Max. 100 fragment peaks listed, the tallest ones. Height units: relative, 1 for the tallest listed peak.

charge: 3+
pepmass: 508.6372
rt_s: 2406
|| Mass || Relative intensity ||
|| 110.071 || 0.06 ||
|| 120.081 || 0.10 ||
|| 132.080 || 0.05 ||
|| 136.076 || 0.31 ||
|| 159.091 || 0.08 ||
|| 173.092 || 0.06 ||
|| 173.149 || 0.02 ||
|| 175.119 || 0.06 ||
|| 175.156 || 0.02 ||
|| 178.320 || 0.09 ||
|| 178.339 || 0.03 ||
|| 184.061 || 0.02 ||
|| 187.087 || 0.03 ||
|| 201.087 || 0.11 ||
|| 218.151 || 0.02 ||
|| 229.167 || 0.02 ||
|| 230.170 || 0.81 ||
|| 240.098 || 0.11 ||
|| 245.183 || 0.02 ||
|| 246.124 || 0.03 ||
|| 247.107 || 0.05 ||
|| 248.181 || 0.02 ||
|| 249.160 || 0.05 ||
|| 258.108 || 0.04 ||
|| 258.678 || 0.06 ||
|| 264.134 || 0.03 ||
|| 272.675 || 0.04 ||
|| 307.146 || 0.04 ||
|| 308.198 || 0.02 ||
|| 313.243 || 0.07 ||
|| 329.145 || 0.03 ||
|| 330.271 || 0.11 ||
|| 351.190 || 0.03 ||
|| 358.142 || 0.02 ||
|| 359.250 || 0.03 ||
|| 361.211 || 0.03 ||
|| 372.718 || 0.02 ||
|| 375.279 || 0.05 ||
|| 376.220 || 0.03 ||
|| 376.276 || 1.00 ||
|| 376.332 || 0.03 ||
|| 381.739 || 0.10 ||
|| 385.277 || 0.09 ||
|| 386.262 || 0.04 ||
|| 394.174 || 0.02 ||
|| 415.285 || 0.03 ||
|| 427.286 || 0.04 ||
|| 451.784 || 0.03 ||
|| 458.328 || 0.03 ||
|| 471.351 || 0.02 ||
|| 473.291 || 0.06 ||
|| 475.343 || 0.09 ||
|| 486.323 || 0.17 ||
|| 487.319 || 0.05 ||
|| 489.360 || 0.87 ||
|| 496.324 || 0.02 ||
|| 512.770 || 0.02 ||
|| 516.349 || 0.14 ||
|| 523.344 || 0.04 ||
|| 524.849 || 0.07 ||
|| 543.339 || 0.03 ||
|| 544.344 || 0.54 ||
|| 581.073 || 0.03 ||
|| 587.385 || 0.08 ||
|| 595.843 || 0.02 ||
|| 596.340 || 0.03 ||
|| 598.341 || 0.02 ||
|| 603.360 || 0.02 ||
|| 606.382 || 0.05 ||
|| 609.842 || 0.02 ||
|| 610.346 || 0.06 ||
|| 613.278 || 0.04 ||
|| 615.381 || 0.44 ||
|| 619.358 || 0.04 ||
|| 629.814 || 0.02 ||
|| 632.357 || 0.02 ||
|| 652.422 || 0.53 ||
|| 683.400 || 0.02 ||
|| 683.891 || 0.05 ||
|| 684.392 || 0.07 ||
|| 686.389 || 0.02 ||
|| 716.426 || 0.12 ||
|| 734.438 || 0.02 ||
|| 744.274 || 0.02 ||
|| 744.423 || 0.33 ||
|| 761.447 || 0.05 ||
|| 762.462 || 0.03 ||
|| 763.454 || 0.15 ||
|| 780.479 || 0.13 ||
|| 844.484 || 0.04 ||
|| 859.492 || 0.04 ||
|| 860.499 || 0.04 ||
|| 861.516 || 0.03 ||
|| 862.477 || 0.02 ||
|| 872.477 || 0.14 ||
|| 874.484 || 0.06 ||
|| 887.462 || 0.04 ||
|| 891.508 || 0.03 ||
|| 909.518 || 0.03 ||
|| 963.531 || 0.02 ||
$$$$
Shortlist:
1) K[TMT6plex]WAEQYLK[TMT6plex] 85%
2) none of these 15%
Molecular formula: C67[13C]8H116N14[15N]2O17; Mass error: -1.0 ppm; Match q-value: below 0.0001; Organism: Homo sapiens; Precursor neutral mass: 1522.890 Da
Assigned peaks: 136.076: immonium Y | 159.091: immonium W | 173.092: AE-CO internal | 201.087: AE internal | 230.170: whole tag | 240.098: EQ-H2O internal | 245.183: y2 2+ | 258.108: EQ internal | 272.675: b2 2+ | 329.145: AEQ internal | 330.271: a1 | 359.250: y1-NH3 | 372.718: b4 2+ | 376.276: y1 | 471.351: y2-H2O | 489.360: y2 | 516.349: a2 | 544.344: b2 | 587.385: a3 | 615.381: b3 | 652.422: y3 | 716.426: a4 | 744.423: b4 | 763.454: y4-NH3 | 780.479: y4 | 844.484: a5 | 872.477: b5 | 891.508: y5-H2O | 909.518: y5 | 963.531: y6-NH3

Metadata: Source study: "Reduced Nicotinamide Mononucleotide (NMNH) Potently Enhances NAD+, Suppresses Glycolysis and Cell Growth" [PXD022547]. The sample material stems from Homo sapiens. Recorded for this sample: material: cultured cells. Proteins were subjected to digestion with trypsin. Spectra were recorded on Orbitrap Fusion Lumos using HCD fragmentation.